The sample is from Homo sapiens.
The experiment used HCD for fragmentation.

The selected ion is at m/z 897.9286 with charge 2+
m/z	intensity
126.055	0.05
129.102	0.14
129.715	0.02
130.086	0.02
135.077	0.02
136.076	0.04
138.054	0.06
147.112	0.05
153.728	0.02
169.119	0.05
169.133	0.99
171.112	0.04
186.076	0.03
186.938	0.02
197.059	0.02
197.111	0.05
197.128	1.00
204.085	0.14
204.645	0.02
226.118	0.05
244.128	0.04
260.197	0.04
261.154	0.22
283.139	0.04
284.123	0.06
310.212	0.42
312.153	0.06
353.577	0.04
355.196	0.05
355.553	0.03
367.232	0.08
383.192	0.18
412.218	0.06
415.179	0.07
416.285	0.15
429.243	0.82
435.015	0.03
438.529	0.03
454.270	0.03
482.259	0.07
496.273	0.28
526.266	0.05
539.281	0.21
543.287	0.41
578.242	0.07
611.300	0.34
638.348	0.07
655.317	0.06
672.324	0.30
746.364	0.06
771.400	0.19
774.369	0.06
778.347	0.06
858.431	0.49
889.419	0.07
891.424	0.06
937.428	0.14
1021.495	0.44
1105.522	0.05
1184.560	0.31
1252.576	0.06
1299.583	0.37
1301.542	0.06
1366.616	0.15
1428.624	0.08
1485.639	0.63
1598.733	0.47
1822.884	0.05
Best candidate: PVLGEDYYSVENPANK
Conf.: 99%
Modified residues: none
Chemical formula: C80H119N19O28
Explained intensity: 82%
Protein match: Interleukin-1 receptor type 1 (IL1R1, P14778)
Position in protein: 272-287
Taxon: Homo sapiens
Stretches of unproven order: P1-V2, P13-A14
Ions assigned: 129.102 [y1-H2O+], 130.086 [y1-NH3+], 136.076 [immonium Y], 147.112 [y1+], 169.133 [a2+], 171.112 [LG internal], 197.128 [b2+], 244.128 [y2-NH3+], 261.154 [y2+], 283.139 [NPA internal], 310.212 [b3+], 367.232 [b4+], 412.218 [y4-NH3+], 415.179 [LGED internal], 429.243 [y4+], 496.273 [b5+], 526.266 [y5-NH3+], 543.287 [y5+], 611.300 [b6+], 672.324 [y6+], 771.400 [y7+], 774.369 [b7+], 858.431 [y8+], 889.419 [precursor-NH3++], 937.428 [b8+], 1021.495 [y9+], 1105.522 [b10-H2O+], 1184.560 [y10+], 1252.576 [b11+], 1299.583 [y11+], 1366.616 [b12+], 1428.624 [y12+], 1485.639 [y13+], 1598.733 [y14+]